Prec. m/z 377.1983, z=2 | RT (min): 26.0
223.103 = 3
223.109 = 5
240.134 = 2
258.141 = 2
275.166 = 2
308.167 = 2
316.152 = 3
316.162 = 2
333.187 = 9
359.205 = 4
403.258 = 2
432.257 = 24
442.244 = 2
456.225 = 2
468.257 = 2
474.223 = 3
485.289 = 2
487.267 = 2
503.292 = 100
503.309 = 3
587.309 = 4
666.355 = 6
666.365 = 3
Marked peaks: a2 (223.109), y3-NH3 (316.162), y3 (333.187), y4 (432.257), y5-H2O (485.289), y5 (503.292), y6 (666.355)
Leading candidate: SYAVSAR
How sure: 99%
Mods: none | Intensity explained: 78% | Cleavages seen: 4 of 6 | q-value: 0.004 | Cleavage: one end was not made by the enzyme | Order taken from the database: S5-R7

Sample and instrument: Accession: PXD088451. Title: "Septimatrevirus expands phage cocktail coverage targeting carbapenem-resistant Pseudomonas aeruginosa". Digestion: trypsin. Acquired on timsTOF HT.